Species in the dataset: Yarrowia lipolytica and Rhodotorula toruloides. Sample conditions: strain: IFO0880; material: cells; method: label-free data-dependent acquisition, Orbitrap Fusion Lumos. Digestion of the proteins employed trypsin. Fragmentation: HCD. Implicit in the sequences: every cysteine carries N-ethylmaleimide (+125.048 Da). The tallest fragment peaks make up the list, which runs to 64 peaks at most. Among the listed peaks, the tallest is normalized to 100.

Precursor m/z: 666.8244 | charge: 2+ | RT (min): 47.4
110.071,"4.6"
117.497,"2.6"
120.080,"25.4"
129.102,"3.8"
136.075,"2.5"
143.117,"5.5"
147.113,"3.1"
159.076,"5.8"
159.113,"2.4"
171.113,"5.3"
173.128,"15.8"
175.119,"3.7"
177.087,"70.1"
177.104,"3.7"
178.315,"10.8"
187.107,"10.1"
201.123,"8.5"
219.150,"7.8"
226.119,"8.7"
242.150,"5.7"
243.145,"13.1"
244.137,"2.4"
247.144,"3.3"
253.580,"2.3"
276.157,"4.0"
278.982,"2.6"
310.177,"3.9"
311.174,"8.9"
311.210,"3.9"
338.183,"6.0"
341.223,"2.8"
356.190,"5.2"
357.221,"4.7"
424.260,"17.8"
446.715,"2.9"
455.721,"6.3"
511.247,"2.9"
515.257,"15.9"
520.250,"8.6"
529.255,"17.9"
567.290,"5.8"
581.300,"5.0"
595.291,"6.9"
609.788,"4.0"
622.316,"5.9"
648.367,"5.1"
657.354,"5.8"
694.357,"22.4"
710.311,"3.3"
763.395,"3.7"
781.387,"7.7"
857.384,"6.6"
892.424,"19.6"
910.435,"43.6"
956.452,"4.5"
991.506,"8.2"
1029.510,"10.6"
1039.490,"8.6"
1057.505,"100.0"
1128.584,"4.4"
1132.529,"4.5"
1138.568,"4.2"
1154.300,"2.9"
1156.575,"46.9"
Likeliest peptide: TVQEHVSQ(deam)FVSA
Chance of being right: 99%
Molecular formula: C58H89N15O21
Monoisotopic mass: 1331.6357 Da
Precursor mass error: -1.1 ppm
Bond coverage: 7 of 11
Residues the ladder does not order: T1-V2, Q3-H5, S11-A12
Assigned peaks:
mz,ion
110.071,imm H
120.080,imm F
159.076,y2-H2O
159.113,internal VS-CO
173.128,a2
177.087,y2
187.107,internal VS
201.123,b2
219.150,internal FV-CO
247.144,internal FV
276.157,y3
311.174,b3-H2O
446.715,b8-H2O 2+
455.721,b8 2+
520.250,b9-H2O 2+
529.255,b9 2+
567.290,a5
595.291,b5
694.357,b6
781.387,b7
892.424,b8-H2O
910.435,b8
1029.510,a9
1039.490,b9-H2O
1057.505,b9
1128.584,a10
1132.529,y10
1138.568,b10-H2O
1156.575,b10